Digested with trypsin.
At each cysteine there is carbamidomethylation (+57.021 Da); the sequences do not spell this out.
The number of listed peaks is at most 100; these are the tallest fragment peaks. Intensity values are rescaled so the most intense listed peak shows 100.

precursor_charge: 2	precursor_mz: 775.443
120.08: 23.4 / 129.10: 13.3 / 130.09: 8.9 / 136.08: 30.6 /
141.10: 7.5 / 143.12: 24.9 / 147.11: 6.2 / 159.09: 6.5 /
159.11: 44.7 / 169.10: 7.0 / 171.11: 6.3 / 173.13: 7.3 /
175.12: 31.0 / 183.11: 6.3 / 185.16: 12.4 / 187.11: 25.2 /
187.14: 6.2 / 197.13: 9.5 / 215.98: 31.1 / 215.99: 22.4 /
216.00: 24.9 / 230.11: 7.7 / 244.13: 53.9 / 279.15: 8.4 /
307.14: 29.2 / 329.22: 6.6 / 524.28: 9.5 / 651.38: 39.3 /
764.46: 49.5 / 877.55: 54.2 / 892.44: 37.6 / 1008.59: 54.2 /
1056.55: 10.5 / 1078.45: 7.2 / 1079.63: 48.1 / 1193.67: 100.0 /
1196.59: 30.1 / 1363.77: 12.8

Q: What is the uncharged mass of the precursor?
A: Result 1548.871 Da; calc: (m/z − 1.00728) × 2.

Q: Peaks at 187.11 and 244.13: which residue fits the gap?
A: The distance between the peaks is 57.02, which fits the residue mass of glycine (G), 57.02.

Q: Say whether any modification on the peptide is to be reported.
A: No modifications to list.

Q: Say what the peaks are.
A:
y1 +R	175.12
y5	651.38
y6 +L	764.46
y7 +I	877.55
y8 +M	1008.59
y9 +A	1079.63
y10 +N	1193.67
y12 +GI	1363.77
b2 +SV	187.11
b3 +G	244.13
b2-H2O	169.10
b6-H2O	524.28
a2	159.11
int. GI-CO	143.12
int. GI	171.11
imm(Y)	136.08

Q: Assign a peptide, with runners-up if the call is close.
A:
* SVGINAMILSLLYR - 99%